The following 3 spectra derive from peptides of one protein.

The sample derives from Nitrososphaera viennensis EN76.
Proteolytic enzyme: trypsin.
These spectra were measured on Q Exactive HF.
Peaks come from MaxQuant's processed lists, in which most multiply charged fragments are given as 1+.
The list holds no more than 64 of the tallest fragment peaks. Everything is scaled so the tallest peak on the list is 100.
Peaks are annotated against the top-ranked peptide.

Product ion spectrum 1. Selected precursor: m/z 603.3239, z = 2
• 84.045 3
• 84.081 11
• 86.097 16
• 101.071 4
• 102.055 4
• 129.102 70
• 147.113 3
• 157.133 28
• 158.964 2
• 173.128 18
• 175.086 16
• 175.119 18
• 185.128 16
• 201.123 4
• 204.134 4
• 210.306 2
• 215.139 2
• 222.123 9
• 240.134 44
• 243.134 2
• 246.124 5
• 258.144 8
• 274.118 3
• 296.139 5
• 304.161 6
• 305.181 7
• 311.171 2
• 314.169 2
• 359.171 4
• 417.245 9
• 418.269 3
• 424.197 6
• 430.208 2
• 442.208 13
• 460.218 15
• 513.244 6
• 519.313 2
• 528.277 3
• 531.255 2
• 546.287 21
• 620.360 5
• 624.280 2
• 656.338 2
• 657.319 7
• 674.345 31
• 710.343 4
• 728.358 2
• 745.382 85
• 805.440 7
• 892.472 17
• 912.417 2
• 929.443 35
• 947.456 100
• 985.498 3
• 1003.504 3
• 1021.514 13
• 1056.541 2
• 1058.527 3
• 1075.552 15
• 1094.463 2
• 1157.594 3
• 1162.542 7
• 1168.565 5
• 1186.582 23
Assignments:
- 147.113: y1+ +K
- 204.134: y2+ +G
- 305.181: y3+ +T
- 418.269: y4+ +I
- 519.313: y5+ +T
- 620.360: y6+ +T
- 805.440: y8+ +GQ
- 892.472: y9+ +S
- 1021.514: y10+ +E
- 185.128: b2+ +AL
- 314.169: b3+ +E
- 129.102: y1-H2O+
- 1003.504: y10-H2O+
- 157.133: a2+
- 84.045: Imm-E-H2O
- 84.081: Imm-K-NH3
- 86.097: Imm-L/I
- 101.071: Imm-Q
- 102.055: Imm-E
Putative peptide: ALESGQTTITGK (0.99)

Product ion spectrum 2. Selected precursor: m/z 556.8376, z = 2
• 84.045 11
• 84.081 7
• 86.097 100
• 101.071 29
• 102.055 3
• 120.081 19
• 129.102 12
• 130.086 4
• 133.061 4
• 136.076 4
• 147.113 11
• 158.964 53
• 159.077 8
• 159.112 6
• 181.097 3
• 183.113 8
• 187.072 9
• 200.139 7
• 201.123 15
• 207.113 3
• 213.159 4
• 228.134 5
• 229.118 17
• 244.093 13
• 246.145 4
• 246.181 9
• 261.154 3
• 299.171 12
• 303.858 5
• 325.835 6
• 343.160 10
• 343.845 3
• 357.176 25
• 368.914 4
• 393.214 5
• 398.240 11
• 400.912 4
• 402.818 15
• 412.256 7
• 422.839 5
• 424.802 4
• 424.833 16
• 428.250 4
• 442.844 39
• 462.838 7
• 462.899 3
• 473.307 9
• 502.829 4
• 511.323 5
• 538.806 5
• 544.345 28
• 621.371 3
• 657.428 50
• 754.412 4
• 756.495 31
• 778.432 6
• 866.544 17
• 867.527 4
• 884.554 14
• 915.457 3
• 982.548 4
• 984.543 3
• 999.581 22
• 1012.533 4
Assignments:
- 147.113: y1+ +K
- 246.181: y2+ +V
- 473.307: y4+ +NL
- 544.345: y5+ +A
- 657.428: y6+ +I
- 756.495: y7+ +V
- 884.554: y8+ +Q
- 999.581: y9+ +D
- 229.118: b2+ +ID
- 357.176: b3+ +Q
- 754.412: b7+
- 129.102: y1-H2O+
- 130.086: y1-NH3+
- 867.527: y8-NH3+
- 982.548: y9-NH3+
- 201.123: a2+
- 200.139: internal QV-CO
- 213.159: internal VI
- 228.134: internal QV
- 244.093: internal DQ
- 299.171: internal IAN
- 343.160: internal DQV
- 398.240: internal VIAN
- 412.256: internal QVIA
- 84.045: Imm-Q-NH3
- 84.081: Imm-K-NH3
- 86.097: Imm-L/I
- 101.071: Imm-Q
Putative peptide: IDQVIANLVK (0.99)

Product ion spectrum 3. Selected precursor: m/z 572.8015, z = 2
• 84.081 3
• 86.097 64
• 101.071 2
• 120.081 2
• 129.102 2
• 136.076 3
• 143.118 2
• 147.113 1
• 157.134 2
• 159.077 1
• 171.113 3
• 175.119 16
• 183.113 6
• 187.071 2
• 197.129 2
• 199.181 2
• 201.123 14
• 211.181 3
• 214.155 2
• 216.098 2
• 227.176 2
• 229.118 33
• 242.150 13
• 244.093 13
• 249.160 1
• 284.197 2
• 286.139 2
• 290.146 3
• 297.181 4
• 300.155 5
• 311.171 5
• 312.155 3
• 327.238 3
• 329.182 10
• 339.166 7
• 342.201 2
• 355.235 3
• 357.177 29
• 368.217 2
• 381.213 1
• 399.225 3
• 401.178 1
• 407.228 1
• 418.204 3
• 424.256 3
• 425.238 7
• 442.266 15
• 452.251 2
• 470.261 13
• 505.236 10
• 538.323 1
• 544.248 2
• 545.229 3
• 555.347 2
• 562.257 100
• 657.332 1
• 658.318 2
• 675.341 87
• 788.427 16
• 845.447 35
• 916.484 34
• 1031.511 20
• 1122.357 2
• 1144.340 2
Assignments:
- 175.119: y1+ +R
- 290.146: y2+ +D
- 418.204: y3+ +Q
- 505.236: y4+ +S
- 562.257: y5+ +G
- 675.341: y6+ +L
- 788.427: y7+ +L
- 845.447: y8+ +G
- 916.484: y9+ +A
- 1031.511: y10+ +D
- 229.118: b2+ +LD
- 300.155: b3+ +A
- 357.177: b4+ +G
- 470.261: b5+ +L
- 401.178: y3-NH3+
- 544.248: y5-H2O+
- 545.229: y5-NH3+
- 657.332: y6-H2O+
- 658.318: y6-NH3+
- 339.166: b4-H2O+
- 452.251: b5-H2O+
- 201.123: a2+
- 329.182: a4+
- 442.266: a5+
- 143.118: internal GL-CO
- 159.077: internal DA-CO
- 171.113: internal GL
- 187.071: internal DA
- 199.181: internal LL-CO
- 216.098: internal SQ
- 227.176: internal LL
- 242.150: internal AGL
- 244.093: internal QD
- 284.197: internal GLL
- 355.235: internal AGLL
- 86.097: Imm-L/I
- 101.071: Imm-Q
Putative peptide: LDAGLLGSQDR (0.99)

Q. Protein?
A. histidine kinase (NVIE_001570, A0A060HME2).

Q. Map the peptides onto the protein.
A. ALESGQTTITGK (169-180), LDAGLLGSQDR (355-365), IDQVIANLVK (519-528).

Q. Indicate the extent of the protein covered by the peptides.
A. 33 of 635 amino acid residues (5%).